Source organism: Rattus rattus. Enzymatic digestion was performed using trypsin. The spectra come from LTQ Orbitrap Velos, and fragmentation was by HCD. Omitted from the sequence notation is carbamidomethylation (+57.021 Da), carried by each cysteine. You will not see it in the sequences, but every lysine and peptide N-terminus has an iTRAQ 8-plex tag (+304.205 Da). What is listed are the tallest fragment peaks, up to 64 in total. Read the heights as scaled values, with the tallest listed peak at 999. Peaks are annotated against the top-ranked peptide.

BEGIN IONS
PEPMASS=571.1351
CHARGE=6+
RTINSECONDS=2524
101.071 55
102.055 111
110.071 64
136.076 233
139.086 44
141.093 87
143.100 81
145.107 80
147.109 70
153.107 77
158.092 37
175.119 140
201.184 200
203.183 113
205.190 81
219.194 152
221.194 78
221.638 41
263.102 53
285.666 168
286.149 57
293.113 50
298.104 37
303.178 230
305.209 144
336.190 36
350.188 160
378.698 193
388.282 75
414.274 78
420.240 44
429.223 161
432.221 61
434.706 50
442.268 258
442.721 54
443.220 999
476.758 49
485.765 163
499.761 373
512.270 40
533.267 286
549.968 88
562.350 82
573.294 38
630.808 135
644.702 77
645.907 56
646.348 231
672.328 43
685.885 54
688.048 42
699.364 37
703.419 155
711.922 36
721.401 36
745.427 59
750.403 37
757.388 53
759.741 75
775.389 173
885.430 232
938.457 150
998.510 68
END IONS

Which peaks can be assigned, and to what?
- 175.119: y_1
- 303.178: y_2
- 432.221: y_3
- 533.267: y_4
- 646.348: y_5
- 775.389: y_6
- 938.457: y_7
- 685.885: y_8 2+
- 750.403: y_9 2+
- 644.702: y_10 3+
- 721.401: y_12 3+
- 759.741: y_13 3+
- 442.268: b_1
- 221.638: b_1 2+
- 285.666: b_2 2+
- 699.364: b_3
- 350.188: b_3 2+
- 378.698: b_4 2+
- 885.430: b_5
- 443.220: b_5 2+
- 998.510: b_6
- 499.761: b_6 2+
- 573.294: b_7 2+
- 630.808: b_8 2+
- 158.092: y_1-NH3
- 286.149: y_2-NH3
- 757.388: y_6-H2O
- 434.706: b_5-NH3 2+
- 672.328: b_9-H2O 2+
- 414.274: a_1
- 263.102: int(FD)
- 293.113: int(YE)
- 562.350: int(EK)
- 101.071: imm(Q)
- 102.055: imm(E)
- 110.071: imm(H)
- 136.076: imm(Y)
- 305.209: tag ion

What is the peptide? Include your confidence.
HQEGEIFDTEKEKYEITEQR
Posterior probability: 99%

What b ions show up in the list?
b1, b2, b3, b4, b5, b6, b7 and b8.

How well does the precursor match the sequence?
m/z (calc) = 571.1394; error = -7.6 ppm.

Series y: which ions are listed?
y1, y2, y3, y4, y5, y6, y7, y8, y9, y10, y12 and y13.

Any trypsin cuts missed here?
2 in total, after K11 and K13.